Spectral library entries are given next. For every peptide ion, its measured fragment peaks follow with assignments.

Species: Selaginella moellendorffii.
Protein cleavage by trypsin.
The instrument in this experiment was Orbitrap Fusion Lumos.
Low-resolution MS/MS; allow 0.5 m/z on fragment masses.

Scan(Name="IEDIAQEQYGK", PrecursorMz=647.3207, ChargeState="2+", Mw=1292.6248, ions=[(215.23, 5, "a2"), (243.21, 10, "b2"), (358.29, 22, "b3"), (367.20, 13, "y3"), (429.35, 8), (443.39, 17, "a4"), (471.29, 17, "b4"), (478.40, 5, "y4-NH3"), (495.33, 17, "y4"), (496.43, 6, "y4 iso1"), (522.65, 5), (524.43, 10, "b5-H2O"), (539.67, 5), (540.50, 17), (542.43, 20, "b5"), (543.56, 7, "b5 iso1"), (554.52, 7), (557.04, 5), (561.65, 5), (575.39, 6), (583.23, 6), (585.05, 6), (587.08, 6), (589.65, 8), (590.56, 8), (591.49, 6), (594.45, 8), (595.09, 5), (596.60, 10), (597.74, 10), (598.72, 7), (600.96, 5), (602.71, 12), (603.54, 8), (604.31, 5), (606.53, 10, "y5-H2O"), (607.58, 10), (608.40, 6), (609.21, 7), (614.63, 7), (616.01, 22), (619.35, 6), (620.38, 6), (621.36, 9), (622.54, 7), (623.50, 8), (624.54, 48, "y5"), (625.64, 26, "y5 iso1"), (626.63, 7), (627.61, 11), (628.68, 18), (629.57, 39), (630.55, 15), (631.63, 8), (632.72, 9), (633.59, 7), (634.74, 18), (635.60, 21), (636.41, 11), (637.68, 55), (638.64, 100, "p-H2O^2+"), (639.47, 10), (640.45, 8), (667.62, 9), (668.59, 11), (670.58, 13, "b6"), (735.50, 5, "y6-NH3"), (752.51, 51, "y6"), (753.57, 17, "y6 iso1"), (779.62, 8), (780.57, 5), (781.66, 6, "b7-H2O"), (782.59, 9, "b7-NH3"), (792.27, 7), (799.67, 9, "b7"), (806.63, 8, "y7-NH3"), (823.59, 94, "y7"), (824.57, 34, "y7 iso1"), (837.71, 26), (838.77, 25), (839.70, 8), (840.58, 12), (848.82, 7), (850.90, 5), (855.43, 6), (864.03, 7), (877.63, 6), (882.68, 5), (927.71, 11, "b8"), (936.69, 21, "y8"), (937.68, 9, "y8 iso1"), (953.76, 6), (1001.72, 6), (1008.83, 5), (1051.73, 78, "y9"), (1052.73, 34, "y9 iso1"), (1090.74, 18, "b9"), (1091.70, 7, "b9 iso1"), (1117.90, 5), (1147.89, 5, "b10")])
Reliability: 0.99

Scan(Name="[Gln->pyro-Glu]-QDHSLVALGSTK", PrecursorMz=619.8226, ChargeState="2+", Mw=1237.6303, ions=[(364.17, 4), (392.30, 5, "y4"), (423.39, 6, "a4"), (451.31, 6, "b4"), (479.04, 10), (505.69, 10), (506.80, 6), (514.15, 18), (514.97, 6), (520.43, 5), (527.90, 5), (534.48, 4), (536.38, 4, "a5"), (538.50, 6), (539.55, 5), (546.44, 11, "b5-H2O"), (554.49, 4), (555.64, 6), (556.57, 4), (562.22, 13), (563.17, 38), (564.34, 16), (565.42, 5), (566.61, 8), (570.28, 6), (574.70, 5), (575.45, 4), (576.55, 29, "y6"), (577.56, 7, "y6 iso1"), (585.99, 11), (587.10, 5), (588.05, 10), (591.68, 5), (592.57, 7), (593.52, 9), (595.68, 4), (596.56, 7), (597.92, 7), (598.73, 9), (599.81, 5), (601.75, 32), (602.57, 23), (603.71, 10), (604.65, 8), (605.53, 10), (607.33, 28), (608.41, 20), (609.32, 7), (610.24, 35), (611.15, 100, "p-H2O^2+"), (612.27, 8), (613.35, 30), (635.35, 4), (643.83, 4), (652.68, 5), (659.62, 6), (660.52, 6), (663.55, 18, "b6"), (675.60, 16, "y7"), (676.65, 5, "y7 iso1"), (683.52, 8), (684.70, 4), (692.14, 4), (693.43, 5), (701.52, 6), (702.91, 13), (703.57, 4), (711.96, 5), (720.66, 5), (722.05, 10), (722.86, 6), (727.39, 4), (734.59, 8, "b7"), (735.67, 5, "b7 iso1"), (745.08, 5), (759.88, 29), (760.67, 7), (762.79, 5), (769.24, 4), (777.66, 4), (788.68, 15, "y8"), (789.53, 5, "y8 iso1"), (794.10, 4), (798.59, 13), (799.67, 7), (812.79, 4), (813.55, 8), (814.50, 5), (838.00, 4), (839.66, 5), (848.85, 6), (855.30, 6), (875.70, 13, "y9"), (876.79, 4, "y9 iso1"), (911.65, 10), (912.71, 4), (1010.78, 4), (1026.80, 21), (1027.76, 30), (1028.76, 15)])
Reliability: 0.99